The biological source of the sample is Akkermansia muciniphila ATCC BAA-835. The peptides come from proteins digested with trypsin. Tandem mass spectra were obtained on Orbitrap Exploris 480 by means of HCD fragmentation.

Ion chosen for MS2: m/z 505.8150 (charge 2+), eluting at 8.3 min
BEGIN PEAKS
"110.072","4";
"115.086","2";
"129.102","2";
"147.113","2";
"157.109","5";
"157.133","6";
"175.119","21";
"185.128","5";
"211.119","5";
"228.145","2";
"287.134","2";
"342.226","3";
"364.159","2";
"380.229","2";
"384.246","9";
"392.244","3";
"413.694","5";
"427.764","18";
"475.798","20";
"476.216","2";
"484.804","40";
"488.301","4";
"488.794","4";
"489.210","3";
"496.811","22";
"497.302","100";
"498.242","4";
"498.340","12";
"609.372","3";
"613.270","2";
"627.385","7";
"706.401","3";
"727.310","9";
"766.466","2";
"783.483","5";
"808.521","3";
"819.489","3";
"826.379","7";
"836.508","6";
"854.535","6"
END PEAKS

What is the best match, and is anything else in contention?
  ARREPIIR (prob. 0.99)

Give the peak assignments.
y1-H2O = 157.109, y1 = 175.119, b2-NH3 = 211.119, b2 = 228.145, b3 = 384.246, y6(2+) = 392.244, precursor-H2O(2+) = 496.811, precursor-NH3(2+) = 497.302, y4 = 498.340, y5-H2O = 609.372, y5 = 627.385, b6-NH3 = 706.401, y6 = 783.483, b7-NH3 = 819.489, b7 = 836.508
Probable co-eluting peptide: ALVNDHGER, 2+, precursor 505.75. Ions: b2 = 185.128, y4 = 498.242, y5 = 613.270, y6 = 727.310, y7 = 826.379